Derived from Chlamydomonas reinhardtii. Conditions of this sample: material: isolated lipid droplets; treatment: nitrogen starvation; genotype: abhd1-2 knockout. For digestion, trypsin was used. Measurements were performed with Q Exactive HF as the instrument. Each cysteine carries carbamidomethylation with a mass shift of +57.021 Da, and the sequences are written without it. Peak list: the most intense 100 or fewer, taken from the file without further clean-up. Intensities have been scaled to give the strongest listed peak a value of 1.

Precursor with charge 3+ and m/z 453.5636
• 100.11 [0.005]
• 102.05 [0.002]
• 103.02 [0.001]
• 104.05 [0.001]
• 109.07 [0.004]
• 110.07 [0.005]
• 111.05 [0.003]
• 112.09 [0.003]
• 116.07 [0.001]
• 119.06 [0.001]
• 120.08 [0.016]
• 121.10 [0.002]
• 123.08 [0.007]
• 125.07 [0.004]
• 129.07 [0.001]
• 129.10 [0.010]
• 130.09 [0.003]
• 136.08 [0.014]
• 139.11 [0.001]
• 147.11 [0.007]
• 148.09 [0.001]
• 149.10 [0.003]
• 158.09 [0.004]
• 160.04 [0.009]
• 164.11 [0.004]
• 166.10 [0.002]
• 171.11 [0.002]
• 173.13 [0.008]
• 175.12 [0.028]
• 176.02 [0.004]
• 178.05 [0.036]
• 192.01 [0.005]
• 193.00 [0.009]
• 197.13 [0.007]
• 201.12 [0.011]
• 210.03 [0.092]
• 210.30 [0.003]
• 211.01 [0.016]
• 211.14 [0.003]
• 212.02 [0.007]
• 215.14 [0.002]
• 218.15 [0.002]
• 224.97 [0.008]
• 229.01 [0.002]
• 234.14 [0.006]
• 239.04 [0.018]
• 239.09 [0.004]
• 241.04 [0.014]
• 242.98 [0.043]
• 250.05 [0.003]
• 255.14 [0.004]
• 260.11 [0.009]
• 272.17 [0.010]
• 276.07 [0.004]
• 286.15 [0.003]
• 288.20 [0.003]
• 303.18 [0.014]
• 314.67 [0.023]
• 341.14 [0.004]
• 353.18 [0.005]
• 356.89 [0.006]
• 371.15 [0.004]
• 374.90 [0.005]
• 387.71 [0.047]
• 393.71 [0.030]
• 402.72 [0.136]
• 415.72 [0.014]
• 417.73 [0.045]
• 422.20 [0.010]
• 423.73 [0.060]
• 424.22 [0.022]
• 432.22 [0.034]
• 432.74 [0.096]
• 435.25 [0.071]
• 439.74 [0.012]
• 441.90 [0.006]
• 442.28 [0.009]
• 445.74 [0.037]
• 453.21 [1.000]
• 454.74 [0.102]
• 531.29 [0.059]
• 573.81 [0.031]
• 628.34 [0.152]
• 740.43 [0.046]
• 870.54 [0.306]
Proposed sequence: MQADATLPVEQR
ID confidence: 0.99
PTMs: none
Error: +2.2 ppm
Matched intensity: 12%
Protein match: Mitochondrial substrate carrier protein (CHLRE_16g672650v5, A0A2K3CVN0)
Position in protein: 109-120
Measured neutral mass: 1357.669 Da
Interpreted peaks: 175.12 is y1, 303.18 is y2, 432.22 is y3, 531.29 is y4, 628.34 is y5, 314.67 is y5^2+, 260.11 is b2, 158.09 is y1-17, 286.15 is y2-17, 102.05 is imm(E), 104.05 is imm(M), 112.09 is imm(R-17)